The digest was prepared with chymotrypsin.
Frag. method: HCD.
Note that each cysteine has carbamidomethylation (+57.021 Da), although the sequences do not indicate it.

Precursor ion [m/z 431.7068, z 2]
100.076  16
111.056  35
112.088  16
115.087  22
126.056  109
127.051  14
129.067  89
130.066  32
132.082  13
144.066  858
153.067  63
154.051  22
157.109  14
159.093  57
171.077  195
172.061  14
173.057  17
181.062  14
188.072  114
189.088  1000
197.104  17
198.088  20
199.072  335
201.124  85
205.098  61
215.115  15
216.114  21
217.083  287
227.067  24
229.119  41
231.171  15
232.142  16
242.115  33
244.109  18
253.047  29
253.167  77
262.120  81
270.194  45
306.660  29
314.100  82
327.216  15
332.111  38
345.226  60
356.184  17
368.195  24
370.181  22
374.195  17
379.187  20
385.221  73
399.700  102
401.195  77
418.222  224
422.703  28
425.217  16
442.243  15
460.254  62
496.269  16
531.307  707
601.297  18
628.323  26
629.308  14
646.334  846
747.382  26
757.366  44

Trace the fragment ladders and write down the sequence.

The precursor ion at m/z 431.7068 carries charge 2+, so its neutral mass is 861.399 Da.

The y-ion series, read from the C-terminus, with a start of 19.018 (water plus a proton):
y1 205.098: +186.080 = W
y2 262.120: +57.022 = G
y3 418.222: +156.102 = R
y4 531.307: +113.085 = L/I
y5 646.334: +115.027 = D
y6 747.382: +101.048 = T
Step from the final y ion to the whole peptide (MH+): 115.02 = D

Beginning at a proton (1.007), read the b ions from the N-terminus:
b2 217.083: +216.076 = maybe D + T, or E + S; order not shown
b3 332.111: +115.028 = D
b5 601.297: +269.186 = maybe L/I + R; order not shown
Delta (MH+ - H2O - last b): 243.10 = maybe D + Q, or E + N, or G + W; order not shown

The peptide matched here is DTDLRGW; its mass is calculated as 861.398 Da. These steps cannot tell L from I.

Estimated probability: 99%
Fragment ions: 112.088: imm R-NH3 | 159.093: imm W | 189.088: a2 | 199.072: b2-H2O | 201.124: int DL-CO | 205.098: y1 | 217.083: b2 | 229.119: int DL | 244.109: y2-H2O | 262.120: y2 | 270.194: int LR | 314.100: b3-H2O | 327.216: int LRG | 332.111: b3 | 374.195: y6++ | 385.221: int DLR | 401.195: y3-NH3 | 418.222: y3 | 422.703: prec-H2O++ | 442.243: int DLRG | 531.307: y4 | 601.297: b5 | 628.323: y5-H2O | 629.308: y5-NH3 | 646.334: y5 | 747.382: y6